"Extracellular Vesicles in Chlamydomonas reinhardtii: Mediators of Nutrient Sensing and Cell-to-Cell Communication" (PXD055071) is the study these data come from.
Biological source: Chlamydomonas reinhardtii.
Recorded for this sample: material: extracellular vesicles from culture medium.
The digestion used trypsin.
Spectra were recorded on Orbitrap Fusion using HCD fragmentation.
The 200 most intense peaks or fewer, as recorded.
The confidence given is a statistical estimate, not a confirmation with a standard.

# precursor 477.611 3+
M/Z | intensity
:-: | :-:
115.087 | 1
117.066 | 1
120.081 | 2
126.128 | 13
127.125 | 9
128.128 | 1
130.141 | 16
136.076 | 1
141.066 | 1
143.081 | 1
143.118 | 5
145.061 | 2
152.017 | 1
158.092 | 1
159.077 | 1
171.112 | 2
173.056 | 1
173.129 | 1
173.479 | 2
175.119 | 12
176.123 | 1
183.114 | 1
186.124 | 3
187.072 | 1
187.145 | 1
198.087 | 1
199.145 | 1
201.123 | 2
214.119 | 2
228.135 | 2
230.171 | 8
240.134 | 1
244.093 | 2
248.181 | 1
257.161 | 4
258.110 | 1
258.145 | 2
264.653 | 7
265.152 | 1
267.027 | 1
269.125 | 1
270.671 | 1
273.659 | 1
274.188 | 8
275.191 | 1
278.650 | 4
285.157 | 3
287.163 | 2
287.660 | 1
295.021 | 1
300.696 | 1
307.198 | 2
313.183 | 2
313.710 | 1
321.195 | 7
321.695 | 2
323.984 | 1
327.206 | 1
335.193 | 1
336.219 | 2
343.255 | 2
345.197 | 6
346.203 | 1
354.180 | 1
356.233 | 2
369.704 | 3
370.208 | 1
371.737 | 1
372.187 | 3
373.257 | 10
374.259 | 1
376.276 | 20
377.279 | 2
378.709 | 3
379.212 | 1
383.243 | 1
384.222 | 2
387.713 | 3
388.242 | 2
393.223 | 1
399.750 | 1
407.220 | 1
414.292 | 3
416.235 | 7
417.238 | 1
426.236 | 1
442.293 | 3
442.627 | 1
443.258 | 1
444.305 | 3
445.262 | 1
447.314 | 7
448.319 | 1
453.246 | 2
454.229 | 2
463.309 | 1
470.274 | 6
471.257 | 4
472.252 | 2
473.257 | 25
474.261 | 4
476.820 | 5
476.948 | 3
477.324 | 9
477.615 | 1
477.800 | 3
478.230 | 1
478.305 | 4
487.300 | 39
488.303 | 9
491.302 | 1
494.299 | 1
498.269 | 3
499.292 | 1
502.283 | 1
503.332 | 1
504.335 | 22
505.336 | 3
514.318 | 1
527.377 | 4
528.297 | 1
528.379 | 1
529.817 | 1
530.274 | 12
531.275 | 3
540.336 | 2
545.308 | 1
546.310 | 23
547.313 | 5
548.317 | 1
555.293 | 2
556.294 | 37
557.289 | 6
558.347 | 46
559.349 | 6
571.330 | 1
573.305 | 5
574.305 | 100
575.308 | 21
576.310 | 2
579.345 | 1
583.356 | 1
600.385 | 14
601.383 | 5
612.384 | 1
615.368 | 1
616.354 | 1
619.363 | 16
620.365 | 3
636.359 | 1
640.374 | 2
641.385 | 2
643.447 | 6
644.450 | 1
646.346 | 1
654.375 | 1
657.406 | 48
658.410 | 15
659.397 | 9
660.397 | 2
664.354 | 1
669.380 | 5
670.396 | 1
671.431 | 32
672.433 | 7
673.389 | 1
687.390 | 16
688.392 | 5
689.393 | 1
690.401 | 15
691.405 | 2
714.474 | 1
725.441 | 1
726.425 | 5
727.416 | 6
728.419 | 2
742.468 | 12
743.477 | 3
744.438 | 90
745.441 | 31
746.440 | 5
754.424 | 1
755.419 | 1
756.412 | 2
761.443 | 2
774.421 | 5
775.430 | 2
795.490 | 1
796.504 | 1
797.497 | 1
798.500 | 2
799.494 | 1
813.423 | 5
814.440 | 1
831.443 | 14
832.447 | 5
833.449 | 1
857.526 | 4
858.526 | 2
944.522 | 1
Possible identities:
1. (tmt)-DAGTISGLNVVR [0.99]
Mods: a TMT 6/10/11-plex tag on the N-terminus | Chemical formula: C58[13C]4H108N17[15N]O20 | Bond coverage: 11 of 11 | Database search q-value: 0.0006 | Stretches of unproven order: none
Peaks accounted for:
574.305	b4
744.438	y7
657.406	y6
487.300	y4
556.294	b4-H2O
745.441	y7 iso1
473.257	b3
546.310	a4
575.308	b4 iso1
130.141	tag reporter
687.390	b5
658.410	y6 iso1
831.443	b7
600.385	y5
126.128	tag reporter
175.119	y1
373.257	y3
488.303	y4 iso1
659.397	a5
127.125	tag reporter
230.171	intact tag
274.188	y2
416.235	b2
727.416	y7-NH3
470.274	y4-NH3
345.197	b1
688.392	b5 iso1
547.313	a4 iso1
774.421	b6
832.447	b7 iso1
601.383	y5 iso1
669.380	b5-H2O
746.440	y7 iso2
143.118	int. GL-CO
726.425	y7-H2O
257.161	y2-NH3
474.261	b3 iso1
857.526	y8
372.187	int. SGLN
285.157	int. GLN
186.124	int. NV-CO
228.135	int. LN
214.119	int. NV
258.145	int. ISG
576.310	b4 iso2
145.061	int. SG
356.233	y3-NH3
756.412	b6-H2O
384.222	int. GLNV
858.526	y8 iso1
775.430	b6 iso1
728.419	y7-NH3 iso1
660.397	a5 iso1
171.112	int. GL
640.374	y6-NH3
388.242	a2
201.123	int. IS
689.393	b5 iso2
158.092	y1-NH3
374.259	y3 iso1
240.134	int. ISG-H2O
183.114	int. IS-H2O
300.696	y5(2+)
499.292	y10-H2O(2+)
445.262	a3
275.191	y2 iso1
548.317	a4 iso2
944.522	b8
583.356	y5-NH3
141.066	int. GT-H2O
417.238	b2 iso1
117.066	int. SG-CO
327.206	int. LNV
128.128	tag reporter
477.615	precursor(3+)
159.077	int. GT
199.145	int. VV
346.203	b1 iso1
833.449	b7 iso2
176.123	y1 iso1
173.129	int. IS-CO